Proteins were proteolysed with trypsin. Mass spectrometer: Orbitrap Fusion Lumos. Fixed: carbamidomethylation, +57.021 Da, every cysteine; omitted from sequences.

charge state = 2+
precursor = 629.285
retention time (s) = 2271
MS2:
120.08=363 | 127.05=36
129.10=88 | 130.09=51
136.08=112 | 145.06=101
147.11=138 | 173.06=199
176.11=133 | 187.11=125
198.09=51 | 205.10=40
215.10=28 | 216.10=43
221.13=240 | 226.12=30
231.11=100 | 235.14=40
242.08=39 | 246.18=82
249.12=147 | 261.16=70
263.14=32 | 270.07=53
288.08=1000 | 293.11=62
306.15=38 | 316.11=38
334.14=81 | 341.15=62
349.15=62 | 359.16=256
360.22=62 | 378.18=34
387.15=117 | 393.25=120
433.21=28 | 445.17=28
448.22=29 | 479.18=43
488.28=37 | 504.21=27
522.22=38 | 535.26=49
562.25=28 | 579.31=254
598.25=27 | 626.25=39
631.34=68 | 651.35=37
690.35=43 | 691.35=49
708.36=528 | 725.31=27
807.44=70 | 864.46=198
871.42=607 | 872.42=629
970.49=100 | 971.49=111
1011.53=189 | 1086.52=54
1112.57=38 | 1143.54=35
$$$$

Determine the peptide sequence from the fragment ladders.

In neutral form, the 2+ precursor at m/z 629.285 has a mass of 1256.555 Da.

y fragments, read from the C-terminus, starting with one water and one proton (19.018):
y1 147.11: +128.09 = K
y2 246.18: +99.07 = V
y3 393.25: +147.07 = F
y? 579.31: +186.06 = a gap, perhaps W, or A + D, or E + G
y? 708.36: +129.05 = E
y? 871.42: +163.06 = Y
y? 970.49: +99.07 = V
The last y ion falls 287.07 short of MH+, which corresponds to an unread stretch

In the b series, reading runs from the N-terminus and begins at a proton (1.007):
b2 173.06: +172.05 = a gap, perhaps D + G
b3 288.08: +115.02 = D
b4 387.15: +99.07 = V

That gives [gap 172.05]DVYE[gap 186.06]FVK; these steps do not settle the rest.

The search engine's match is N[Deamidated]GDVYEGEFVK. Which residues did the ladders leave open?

The gap of 172.05 is N[Deamidated]G, calculated 172.048.
The gap of 186.06 is GE, calculated 186.064.
Peptide mass: 1256.556 Da (calculated).

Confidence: 0.98
Peak annotations: [(120.08, "F immonium"), (129.10, "y1-H2O"), (130.09, "y1-NH3"), (136.08, "Y immonium"), (145.06, "a2"), (147.11, "y1"), (173.06, "b2"), (187.11, "internal DV-CO"), (215.10, "internal DV"), (235.14, "internal VY-CO"), (246.18, "y2"), (263.14, "internal VY"), (270.07, "b3-H2O"), (288.08, "b3"), (293.11, "internal YE"), (316.11, "internal EGE"), (334.14, "internal GEF"), (359.16, "a4"), (387.15, "b4"), (393.25, "y3"), (433.21, "internal GEFV"), (479.18, "internal YEGE"), (579.31, "y5"), (690.35, "y6-H2O"), (708.36, "y6"), (871.42, "y7"), (872.42, "y7 13C"), (970.49, "y8"), (971.49, "y8 13C")]